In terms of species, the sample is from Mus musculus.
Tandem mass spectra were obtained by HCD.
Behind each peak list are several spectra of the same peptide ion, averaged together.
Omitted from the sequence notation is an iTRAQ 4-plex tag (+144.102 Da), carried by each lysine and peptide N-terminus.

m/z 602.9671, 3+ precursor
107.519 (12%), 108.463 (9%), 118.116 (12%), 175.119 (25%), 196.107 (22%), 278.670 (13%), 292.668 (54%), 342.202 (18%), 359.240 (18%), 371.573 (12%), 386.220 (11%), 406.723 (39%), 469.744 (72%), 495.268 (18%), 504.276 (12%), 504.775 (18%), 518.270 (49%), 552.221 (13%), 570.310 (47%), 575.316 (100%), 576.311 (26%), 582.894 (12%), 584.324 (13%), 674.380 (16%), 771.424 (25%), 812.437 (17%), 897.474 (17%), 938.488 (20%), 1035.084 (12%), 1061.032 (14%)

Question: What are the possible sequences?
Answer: RGPEVEGS(ph)PVSEALR
P(correct): 0.99

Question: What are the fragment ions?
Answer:
175.119 → y1
292.668 → b4++
342.202 → b5++
359.240 → y3
386.220 → y7++
406.723 → b6++
469.744 → b8-H3PO4++
518.270 → b9-H3PO4++
570.310 → p-H3PO4+++
575.316 → y5
576.311 → y5 M+1
584.324 → b4
674.380 → y6
771.424 → y7
812.437 → b6
897.474 → y9-H3PO4
938.488 → b8-H3PO4

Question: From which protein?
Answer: Bromodomain and WD repeat-containing protein 1 (Brwd1, Q921C3), residues 1823 to 1837.

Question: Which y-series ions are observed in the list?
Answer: y1, y3, y5, y6 and y7.